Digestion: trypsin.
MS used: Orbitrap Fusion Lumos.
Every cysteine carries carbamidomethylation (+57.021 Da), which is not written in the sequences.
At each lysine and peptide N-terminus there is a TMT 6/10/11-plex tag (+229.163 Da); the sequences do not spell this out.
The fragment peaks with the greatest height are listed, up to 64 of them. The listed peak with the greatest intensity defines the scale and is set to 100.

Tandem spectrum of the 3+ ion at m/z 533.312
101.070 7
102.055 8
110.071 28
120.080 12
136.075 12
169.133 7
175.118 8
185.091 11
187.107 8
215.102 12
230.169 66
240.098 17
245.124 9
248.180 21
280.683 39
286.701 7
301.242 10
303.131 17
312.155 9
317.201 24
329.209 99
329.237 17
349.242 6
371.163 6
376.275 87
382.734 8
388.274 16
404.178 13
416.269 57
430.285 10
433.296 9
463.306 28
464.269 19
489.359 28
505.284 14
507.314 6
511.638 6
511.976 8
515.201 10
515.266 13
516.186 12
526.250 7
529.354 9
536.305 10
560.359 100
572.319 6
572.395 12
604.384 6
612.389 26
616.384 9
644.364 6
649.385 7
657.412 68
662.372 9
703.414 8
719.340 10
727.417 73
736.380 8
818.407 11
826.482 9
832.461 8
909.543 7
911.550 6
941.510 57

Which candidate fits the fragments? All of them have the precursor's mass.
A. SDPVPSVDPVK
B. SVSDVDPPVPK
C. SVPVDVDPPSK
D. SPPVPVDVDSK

SVPVDVDPPSK, option C.

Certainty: 99%
Peak annotations: 376.275: y1, 463.306: y2, 560.359: y3, 280.683: y3^2+, 657.412: y4, 329.209: y4^2+, 317.201: b1, 416.269: b2, 612.389: b4, 727.417: b5, 826.482: b6, 941.510: b7, 388.274: a2, 185.091: int(PS), 187.107: int(VD-CO), 215.102: int(VD), 312.155: int(PVD), 526.250: int(PVDVD), 230.169: tag ion